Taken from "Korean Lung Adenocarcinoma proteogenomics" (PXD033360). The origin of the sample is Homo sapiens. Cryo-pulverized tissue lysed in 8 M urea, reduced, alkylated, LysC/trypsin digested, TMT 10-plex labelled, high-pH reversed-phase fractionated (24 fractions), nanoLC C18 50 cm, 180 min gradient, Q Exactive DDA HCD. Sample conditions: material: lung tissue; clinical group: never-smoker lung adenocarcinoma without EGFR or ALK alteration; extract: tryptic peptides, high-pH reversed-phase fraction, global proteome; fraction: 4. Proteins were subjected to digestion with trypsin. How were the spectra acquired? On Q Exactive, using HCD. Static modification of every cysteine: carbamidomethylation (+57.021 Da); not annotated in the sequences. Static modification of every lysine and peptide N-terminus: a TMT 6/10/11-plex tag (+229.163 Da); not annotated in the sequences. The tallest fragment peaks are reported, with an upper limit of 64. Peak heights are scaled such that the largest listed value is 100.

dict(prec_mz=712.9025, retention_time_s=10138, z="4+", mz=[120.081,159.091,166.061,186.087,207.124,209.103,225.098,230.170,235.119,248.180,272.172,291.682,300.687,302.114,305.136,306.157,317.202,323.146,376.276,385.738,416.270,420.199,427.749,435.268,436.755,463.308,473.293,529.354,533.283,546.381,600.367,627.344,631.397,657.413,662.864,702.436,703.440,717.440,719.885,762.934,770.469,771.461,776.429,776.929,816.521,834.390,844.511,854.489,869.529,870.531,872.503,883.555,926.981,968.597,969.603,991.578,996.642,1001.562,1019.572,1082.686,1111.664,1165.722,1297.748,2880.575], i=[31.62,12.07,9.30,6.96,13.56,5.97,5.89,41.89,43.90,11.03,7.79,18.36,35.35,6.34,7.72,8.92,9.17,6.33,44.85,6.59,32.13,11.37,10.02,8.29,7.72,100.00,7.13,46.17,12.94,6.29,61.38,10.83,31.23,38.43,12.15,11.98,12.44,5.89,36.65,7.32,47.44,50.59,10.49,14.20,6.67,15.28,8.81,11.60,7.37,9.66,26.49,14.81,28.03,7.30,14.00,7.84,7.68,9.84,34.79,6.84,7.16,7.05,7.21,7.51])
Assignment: SVLQNTFPHANIWDILGIHSK [confident]
Mods: only the fixed ones | Elemental formula: C126[13C]8H208N32[15N]2O34 | Monoisotopic mass: 2847.5801 Da | Error: +0.3 ppm | Matched intensity: 81% | Cleavages seen: 18 of 20 | Neutral mass: 2847.581 Da
Marked peaks: y2 463.31, y3 600.37, b5 771.46, y5 770.47, b3 529.35, y1 376.28, int(PH) 235.12, tag ion 230.17, b4 657.41, b11(2+) 719.89, y3(2+) 300.69, b7 1019.57, b2 416.27, Imm-F 120.08, b14(2+) 926.98, b6 872.50, y3-H2O(2+) 291.68, y6 883.56, b12(2+) isotope 776.93, int(PH-CO) 207.12, int(PHANI) 533.28, b10(2+) 662.86, Imm-W 159.09, b6-H2O 854.49, int(PHAN) 420.20, b9(2+) 627.34, b12(2+) 776.43, b7-H2O 1001.56, b1 317.20, int(PHA) 306.16, a6 844.51, a7 991.58, y7 996.64, y11(2+) 762.93, y9 1297.75, y8 1111.66, int(AN) 186.09, y5(2+) 385.74, int(WD) 302.11, int(HAN) 323.15, int(HA) 209.10, int(HS) 225.10